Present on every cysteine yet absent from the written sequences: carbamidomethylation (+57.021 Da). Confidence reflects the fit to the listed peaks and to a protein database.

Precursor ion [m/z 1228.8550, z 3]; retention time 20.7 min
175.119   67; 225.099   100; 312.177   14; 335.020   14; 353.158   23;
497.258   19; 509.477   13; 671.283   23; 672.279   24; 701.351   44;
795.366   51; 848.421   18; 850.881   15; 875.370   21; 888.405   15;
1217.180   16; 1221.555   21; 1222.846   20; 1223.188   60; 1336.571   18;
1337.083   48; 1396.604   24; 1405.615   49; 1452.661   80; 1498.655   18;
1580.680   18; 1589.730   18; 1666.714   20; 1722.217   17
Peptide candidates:
1. SHQSSYGQHGSGSSQSSGYGQ(+0.98)HGSSSGQTFGFGQHR (0.60)
2. SHQSSYGQHGSGSSQ(+0.98)SSGYGQHGSSSGQTFGFGQHR (0.20)
Measured neutral mass: 3683.543 Da
Assigned peaks, assuming the first: 175.12 y1, 225.10 b2, 312.18 y2, 353.16 b3, 497.26 y4, 672.28 b6-H2O, 701.35 y6, 795.37 y15²⁺, 848.42 y7, 850.88 y16-H2O²⁺, 875.37 b8, 888.41 y17²⁺, 1221.56 y11, 1222.85 precursor-H2O³⁺, 1223.19 precursor-NH3³⁺, 1337.08 y27²⁺, 1396.60 y28-H2O²⁺, 1405.62 y28²⁺, 1452.66 y14, 1589.73 y15, 1666.71 y33²⁺, 1722.22 y34-NH3²⁺

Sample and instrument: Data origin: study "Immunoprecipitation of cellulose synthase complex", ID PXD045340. Source organism: Arabidopsis thaliana. The sample: material: seedlings; genotype: expressing LTi6b-GFP; treatment: control bait LTi6b-GFP; time: 10 days old; extract: GFP-Trap immunoprecipitation, on-bead trypsin digest. The proteins had been digested by trypsin. Fragmentation was carried out by HCD, with Q Exactive as the instrument.